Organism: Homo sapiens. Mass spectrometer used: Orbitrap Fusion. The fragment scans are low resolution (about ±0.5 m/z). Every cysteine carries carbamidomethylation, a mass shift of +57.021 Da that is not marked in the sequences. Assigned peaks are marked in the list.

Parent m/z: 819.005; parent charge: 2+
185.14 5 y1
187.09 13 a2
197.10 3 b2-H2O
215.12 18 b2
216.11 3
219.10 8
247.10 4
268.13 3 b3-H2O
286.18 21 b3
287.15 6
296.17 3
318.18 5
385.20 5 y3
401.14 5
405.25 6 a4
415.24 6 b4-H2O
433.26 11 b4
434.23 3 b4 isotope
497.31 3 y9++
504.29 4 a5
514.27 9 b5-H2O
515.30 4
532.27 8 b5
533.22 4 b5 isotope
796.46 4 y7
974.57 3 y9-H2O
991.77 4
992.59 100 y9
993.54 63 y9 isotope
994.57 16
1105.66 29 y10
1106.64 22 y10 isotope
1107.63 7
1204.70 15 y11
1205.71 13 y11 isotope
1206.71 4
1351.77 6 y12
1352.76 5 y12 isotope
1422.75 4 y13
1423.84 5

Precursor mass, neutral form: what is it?
A neutral mass of 1635.995 Da follows from (m/z − 1.00728) × 2.

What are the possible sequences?
TLAFVIPVVQALLSR[+10.0083], probability 99%

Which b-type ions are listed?
b2, b3, b4 and b5.

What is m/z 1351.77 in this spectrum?
m/z 1351.77 is identified as y12, representing the last 12 residues (FVIPVVQALLSR), charge 1+.

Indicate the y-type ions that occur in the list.
y1, y3, y7, y9, y10, y11, y12 and y13.